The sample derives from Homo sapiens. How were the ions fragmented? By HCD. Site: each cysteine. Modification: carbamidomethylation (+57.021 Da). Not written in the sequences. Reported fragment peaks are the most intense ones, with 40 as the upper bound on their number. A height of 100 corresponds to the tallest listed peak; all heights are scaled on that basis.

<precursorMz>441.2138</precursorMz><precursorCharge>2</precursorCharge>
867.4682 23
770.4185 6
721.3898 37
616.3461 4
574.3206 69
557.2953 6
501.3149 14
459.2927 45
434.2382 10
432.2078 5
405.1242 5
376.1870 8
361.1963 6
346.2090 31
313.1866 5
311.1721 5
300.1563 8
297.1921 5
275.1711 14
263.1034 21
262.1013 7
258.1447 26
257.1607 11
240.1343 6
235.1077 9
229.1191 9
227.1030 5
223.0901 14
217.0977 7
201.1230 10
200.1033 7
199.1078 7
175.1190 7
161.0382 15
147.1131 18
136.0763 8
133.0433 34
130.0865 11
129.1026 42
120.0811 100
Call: CFDLAQK, probability 99%
Elemental formula: C38H60N10O12S | Matched intensity: 79% | Bond coverage: 6 of 6 | Neutral mass: 880.413 Da
Peak annotations:
- 120.0811: F immonium
- 574.3206: y5
- 459.2927: y4
- 129.1026: y1-H2O
- 721.3898: y6
- 133.0433: a1
- 346.2090: y3
- 258.1447: y2-NH3
- 263.1034: internal-FD
- 147.1131: y1
- 275.1711: y2
- 257.1607: y2-H2O
- 130.0865: y1-NH3
- 201.1230: internal-DL-CO
- 229.1191: internal-DL
- 235.1077: internal-FD-CO
- 376.1870: internal-FDL
- 300.1563: internal-DLA
- 200.1033: internal-AQ
- 361.1963: y6++
- 557.2953: y5-NH3
- 313.1866: internal-LAQ
- 432.2078: p-H2O++
- 405.1242: b3-H2O